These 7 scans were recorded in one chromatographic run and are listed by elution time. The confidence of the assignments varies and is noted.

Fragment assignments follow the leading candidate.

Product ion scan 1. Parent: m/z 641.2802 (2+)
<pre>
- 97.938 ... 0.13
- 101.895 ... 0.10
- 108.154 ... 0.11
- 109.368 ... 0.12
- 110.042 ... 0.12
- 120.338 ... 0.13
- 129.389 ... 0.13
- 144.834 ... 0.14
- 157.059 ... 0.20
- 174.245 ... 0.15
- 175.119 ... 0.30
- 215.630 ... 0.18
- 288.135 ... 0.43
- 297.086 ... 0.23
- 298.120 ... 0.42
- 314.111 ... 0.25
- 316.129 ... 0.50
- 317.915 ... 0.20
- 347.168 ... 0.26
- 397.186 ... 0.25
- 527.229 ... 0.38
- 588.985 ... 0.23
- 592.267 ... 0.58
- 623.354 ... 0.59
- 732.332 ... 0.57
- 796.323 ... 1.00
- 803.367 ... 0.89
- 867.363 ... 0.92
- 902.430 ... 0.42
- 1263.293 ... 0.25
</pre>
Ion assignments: -
Possible identities: unidentified
Precursor neutral mass: 1280.546 Da

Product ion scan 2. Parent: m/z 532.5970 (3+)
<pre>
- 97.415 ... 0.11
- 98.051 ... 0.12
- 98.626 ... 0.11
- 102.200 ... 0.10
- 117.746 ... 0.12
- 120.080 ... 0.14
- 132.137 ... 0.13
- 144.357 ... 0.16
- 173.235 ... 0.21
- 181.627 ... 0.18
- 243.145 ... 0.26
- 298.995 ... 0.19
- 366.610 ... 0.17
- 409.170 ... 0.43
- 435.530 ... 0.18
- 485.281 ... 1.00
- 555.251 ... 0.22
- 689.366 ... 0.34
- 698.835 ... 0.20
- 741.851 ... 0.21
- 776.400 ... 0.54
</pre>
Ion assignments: -
Possible identities: no reliable match
Precursor neutral mass: 1594.769 Da

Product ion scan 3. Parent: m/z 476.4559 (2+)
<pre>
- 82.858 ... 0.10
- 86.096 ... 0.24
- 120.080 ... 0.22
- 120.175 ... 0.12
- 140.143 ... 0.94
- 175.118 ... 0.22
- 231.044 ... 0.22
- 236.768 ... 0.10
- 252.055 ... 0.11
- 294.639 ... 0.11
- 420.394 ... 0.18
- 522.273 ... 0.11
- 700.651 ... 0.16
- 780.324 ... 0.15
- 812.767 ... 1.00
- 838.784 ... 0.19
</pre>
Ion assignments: -
Possible identities: no peptide assigned
Precursor neutral mass: 950.897 Da

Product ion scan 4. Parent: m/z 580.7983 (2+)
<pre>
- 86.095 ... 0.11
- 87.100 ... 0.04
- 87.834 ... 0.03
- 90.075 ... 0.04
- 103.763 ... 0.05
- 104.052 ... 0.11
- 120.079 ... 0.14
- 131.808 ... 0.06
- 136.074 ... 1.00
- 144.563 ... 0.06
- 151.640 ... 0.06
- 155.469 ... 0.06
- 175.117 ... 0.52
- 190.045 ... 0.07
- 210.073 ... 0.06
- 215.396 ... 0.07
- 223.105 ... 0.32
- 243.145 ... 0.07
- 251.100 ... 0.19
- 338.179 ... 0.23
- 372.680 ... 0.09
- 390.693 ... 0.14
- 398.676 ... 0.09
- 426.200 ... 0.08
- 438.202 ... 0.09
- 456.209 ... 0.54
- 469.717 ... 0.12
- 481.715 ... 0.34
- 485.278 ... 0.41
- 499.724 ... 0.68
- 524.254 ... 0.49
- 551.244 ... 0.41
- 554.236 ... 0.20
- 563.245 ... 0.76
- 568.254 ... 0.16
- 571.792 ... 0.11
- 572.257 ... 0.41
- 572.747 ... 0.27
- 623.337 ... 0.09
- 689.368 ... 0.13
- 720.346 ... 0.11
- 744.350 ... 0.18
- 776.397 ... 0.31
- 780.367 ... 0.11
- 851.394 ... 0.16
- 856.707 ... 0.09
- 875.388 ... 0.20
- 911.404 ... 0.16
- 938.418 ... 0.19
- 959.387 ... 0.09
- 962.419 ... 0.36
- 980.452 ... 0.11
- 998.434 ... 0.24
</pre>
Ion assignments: -
Possible identities: no confident match
Precursor neutral mass: 1159.582 Da

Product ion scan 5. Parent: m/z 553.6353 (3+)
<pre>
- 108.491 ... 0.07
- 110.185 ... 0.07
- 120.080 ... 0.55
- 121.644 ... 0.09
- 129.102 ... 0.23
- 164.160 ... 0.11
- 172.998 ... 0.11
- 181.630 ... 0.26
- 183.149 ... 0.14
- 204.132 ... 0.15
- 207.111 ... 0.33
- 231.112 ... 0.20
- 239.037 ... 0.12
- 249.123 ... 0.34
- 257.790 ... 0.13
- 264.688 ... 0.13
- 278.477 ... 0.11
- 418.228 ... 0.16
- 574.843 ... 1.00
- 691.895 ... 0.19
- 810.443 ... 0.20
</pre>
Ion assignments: [(204.132, "y2 +GK"), (810.443, "y7"), (574.843, "y10^2 +PIK"), (691.895, "y12^2 +SF"), (129.102, "y1-H2O"), (249.123, "a2"), (120.080, "immonium F")]
Possible identities:
1. EFSFPIKDHLQLGK - 0.90
Share of listed intensity explained: 57%
Backbone bonds with an ion: 4 of 13
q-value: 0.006
Precursor neutral mass: 1657.884 Da

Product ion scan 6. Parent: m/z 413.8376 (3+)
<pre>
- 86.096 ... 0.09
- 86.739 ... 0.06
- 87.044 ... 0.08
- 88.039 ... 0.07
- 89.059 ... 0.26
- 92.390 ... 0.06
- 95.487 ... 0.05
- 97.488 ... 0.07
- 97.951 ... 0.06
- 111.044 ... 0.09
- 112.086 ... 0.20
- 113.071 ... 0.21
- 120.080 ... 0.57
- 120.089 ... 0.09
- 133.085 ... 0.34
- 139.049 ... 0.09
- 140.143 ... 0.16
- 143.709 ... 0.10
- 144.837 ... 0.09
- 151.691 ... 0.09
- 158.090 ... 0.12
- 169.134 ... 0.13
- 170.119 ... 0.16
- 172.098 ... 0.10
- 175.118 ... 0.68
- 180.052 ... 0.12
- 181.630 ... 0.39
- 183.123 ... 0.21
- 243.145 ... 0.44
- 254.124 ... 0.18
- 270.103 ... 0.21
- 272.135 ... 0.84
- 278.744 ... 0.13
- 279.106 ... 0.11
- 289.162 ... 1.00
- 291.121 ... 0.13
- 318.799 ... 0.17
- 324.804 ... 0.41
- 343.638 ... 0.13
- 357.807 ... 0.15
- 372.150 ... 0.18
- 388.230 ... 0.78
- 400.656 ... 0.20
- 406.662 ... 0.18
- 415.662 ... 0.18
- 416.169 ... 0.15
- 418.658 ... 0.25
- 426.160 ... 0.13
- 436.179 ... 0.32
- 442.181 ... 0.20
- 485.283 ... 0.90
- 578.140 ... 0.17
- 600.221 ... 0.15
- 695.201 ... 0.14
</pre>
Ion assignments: -
Possible identities: unidentified
Precursor neutral mass: 1238.491 Da

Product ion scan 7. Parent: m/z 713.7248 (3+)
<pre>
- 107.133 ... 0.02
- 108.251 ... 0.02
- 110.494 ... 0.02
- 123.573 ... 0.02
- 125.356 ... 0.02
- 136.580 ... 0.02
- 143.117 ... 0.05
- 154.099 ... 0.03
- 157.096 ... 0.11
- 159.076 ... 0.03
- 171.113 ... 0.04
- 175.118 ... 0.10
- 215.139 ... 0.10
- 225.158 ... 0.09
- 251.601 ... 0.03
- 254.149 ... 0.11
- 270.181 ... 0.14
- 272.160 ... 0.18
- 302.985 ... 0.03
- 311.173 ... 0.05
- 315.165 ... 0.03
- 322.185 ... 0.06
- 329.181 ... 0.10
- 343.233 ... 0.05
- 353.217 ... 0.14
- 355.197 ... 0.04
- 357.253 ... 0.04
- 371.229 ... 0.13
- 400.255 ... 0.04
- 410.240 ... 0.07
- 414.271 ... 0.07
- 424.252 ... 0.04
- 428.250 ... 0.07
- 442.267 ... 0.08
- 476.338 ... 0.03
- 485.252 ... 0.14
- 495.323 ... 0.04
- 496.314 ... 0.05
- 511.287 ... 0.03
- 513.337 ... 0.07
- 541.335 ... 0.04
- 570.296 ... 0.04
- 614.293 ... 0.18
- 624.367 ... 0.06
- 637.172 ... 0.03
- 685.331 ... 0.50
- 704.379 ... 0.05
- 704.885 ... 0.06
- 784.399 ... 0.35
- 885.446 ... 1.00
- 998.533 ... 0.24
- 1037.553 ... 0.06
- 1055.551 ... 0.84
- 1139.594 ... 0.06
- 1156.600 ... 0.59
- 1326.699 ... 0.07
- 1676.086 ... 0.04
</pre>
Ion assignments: -
Possible identities: unassigned
Precursor neutral mass: 2138.153 Da
Several fragments fit a peptide of similar m/z: VGLTGLTVAEYFR/2 at m/z 713.39, with b2 157.096, y1 175.118, b3 270.181, y2 322.185, b4 371.229, b5 428.250, y3 485.252, b6 541.335, y4 614.293, y5 685.331, y6 784.399, y7 885.446, y8 998.533, y9 1055.551, y10 1156.600, y12 1326.699

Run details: The biological source of the sample is Arabidopsis thaliana. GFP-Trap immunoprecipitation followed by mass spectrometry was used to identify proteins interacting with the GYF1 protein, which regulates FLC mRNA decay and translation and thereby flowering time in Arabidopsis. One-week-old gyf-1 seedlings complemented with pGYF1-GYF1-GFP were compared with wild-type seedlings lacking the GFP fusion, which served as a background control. Conditions of this sample: material: seedlings; time: 1 week old; genotype: gyf-1 complemented with pGYF1-GYF1-GFP; treatment: GFP-Trap pull-down; extract: GFP-Trap immunoprecipitate, on-bead digest. Proteolysis was carried out with trypsin. The instrument in this experiment was Orbitrap Eclipse; ions were fragmented by HCD.